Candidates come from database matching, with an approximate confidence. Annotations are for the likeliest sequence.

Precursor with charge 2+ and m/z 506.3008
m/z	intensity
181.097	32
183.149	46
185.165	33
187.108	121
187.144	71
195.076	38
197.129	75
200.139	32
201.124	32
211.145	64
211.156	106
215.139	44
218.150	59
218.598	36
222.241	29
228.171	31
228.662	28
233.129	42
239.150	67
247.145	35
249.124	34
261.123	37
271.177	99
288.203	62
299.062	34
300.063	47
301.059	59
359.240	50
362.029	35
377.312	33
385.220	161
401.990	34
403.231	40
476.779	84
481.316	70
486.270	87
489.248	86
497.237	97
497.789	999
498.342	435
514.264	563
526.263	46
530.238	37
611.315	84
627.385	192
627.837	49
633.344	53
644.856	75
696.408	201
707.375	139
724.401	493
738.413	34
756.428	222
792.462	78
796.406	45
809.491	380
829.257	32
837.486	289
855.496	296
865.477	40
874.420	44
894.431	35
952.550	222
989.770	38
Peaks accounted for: 288.203 [y2 +IR], 498.342 [y4 +PL], 627.385 [y5 +E], 756.428 [y6 +E], 855.496 [y7 +V], 385.220 [b3 +RVE], 514.264 [b4 +E], 611.315 [b5 +P], 724.401 [b6 +L], 837.486 [b7 +I], 271.177 [y2-NH3], 481.316 [y4-NH3], 738.413 [y6-H2O], 239.150 [b2-NH3], 497.237 [b4-NH3], 249.124 [b4-NH3++], 707.375 [b6-NH3], 486.270 [a4], 696.408 [a6], 809.491 [a7], 497.789 [p-NH3++], 183.149 [int(PL-CO)], 211.145 [int(PL)]
Suggested sequence: RVEEPLIR [0.99]
Chemical formula: C44H78N14O13 | Matched intensity: 70% | Precursor neutral mass: 1010.587 Da

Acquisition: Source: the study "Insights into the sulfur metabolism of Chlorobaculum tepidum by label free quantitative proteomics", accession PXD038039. Sample source (organism): Chlorobaculum tepidum TLS. The peptides result from digestion with trypsin. Ions fragmented via HCD.